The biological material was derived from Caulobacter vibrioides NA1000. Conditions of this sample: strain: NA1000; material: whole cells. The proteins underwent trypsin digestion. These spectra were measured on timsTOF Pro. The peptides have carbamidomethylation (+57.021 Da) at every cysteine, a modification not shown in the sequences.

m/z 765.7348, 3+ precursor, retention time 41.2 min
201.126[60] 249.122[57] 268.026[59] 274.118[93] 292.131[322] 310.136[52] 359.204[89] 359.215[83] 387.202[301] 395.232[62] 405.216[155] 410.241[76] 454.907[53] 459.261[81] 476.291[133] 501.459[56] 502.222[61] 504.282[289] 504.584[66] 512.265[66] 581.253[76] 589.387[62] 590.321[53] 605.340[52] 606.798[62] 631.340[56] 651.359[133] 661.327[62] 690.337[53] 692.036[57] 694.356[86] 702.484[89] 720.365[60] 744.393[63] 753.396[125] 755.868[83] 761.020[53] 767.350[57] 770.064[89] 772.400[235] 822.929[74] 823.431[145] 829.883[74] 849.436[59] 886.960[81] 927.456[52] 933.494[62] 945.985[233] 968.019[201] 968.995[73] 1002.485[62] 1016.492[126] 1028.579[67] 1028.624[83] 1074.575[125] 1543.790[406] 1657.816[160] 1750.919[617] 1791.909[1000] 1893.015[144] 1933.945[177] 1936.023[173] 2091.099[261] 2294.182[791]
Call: FGSLVFTGVEDDPETLATLKR
Posterior probability: 90%
Calculated monoisotopic mass: 2294.1794 Da; Precursor error: +1.4 ppm; Matched intensity: 46%; Backbone bonds with an ion: 9 of 20; Protein: Bifunctional glutamine synthetase adenylyltransferase/adenylyl-removing enzyme (glnE, Q9A4S7); Location: 488-508; Taxon: Caulobacter vibrioides; Observed mass: 2294.183 Da
Identified fragments:
* 1791.909 = y16
* 1543.790 = y14
* 292.131 = b3
* 387.202 = b4-H2O
* 504.282 = b5
* 2091.099 = y19
* 772.400 = y14++
* 945.985 = y17++
* 405.216 = b4
* 823.431 = y15++ 13C
* 476.291 = a5
* 651.359 = b6
* 1074.575 = y20++
* 274.118 = b3-H2O
* 694.356 = y12++
* 1028.624 = y9
* 822.929 = y15++
* 201.126 = int SL
* 249.122 = int FT